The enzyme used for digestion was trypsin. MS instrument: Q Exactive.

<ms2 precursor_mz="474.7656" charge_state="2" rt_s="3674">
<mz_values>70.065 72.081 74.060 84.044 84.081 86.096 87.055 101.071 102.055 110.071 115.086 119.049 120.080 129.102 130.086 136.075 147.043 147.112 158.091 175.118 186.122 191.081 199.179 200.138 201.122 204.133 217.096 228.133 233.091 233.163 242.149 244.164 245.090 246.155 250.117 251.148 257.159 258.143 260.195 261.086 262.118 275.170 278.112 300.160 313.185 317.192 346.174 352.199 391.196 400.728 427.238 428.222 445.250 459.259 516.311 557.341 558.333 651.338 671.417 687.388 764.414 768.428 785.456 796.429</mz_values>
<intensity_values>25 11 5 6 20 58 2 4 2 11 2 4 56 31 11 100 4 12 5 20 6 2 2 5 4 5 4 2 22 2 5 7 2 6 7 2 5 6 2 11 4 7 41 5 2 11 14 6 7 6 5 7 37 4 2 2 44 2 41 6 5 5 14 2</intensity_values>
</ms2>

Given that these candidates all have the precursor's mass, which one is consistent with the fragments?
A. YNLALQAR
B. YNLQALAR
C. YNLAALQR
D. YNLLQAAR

D, which is YNLLQAAR. In terms of matched b and y ions, the counts are 7 for A, 7 for B, 6 for C and 9 for D.

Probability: 99%
Marked peaks:
* 84.044 = imm(Q-NH3)
* 86.096 = imm(L/I)
* 87.055 = imm(N)
* 101.071 = imm(Q)
* 136.075 = imm(Y)
* 158.091 = y1-NH3
* 175.118 = y1
* 200.138 = internal NL-CO
* 228.133 = internal NL
* 242.149 = internal LQ
* 246.155 = y2
* 250.117 = a2
* 261.086 = b2-NH3
* 278.112 = b2
* 313.185 = internal LQA
* 317.192 = y3
* 391.196 = b3
* 427.238 = y4-H2O
* 428.222 = y4-NH3
* 445.250 = y4
* 558.333 = y5
* 671.417 = y6
* 768.428 = y7-NH3
* 785.456 = y7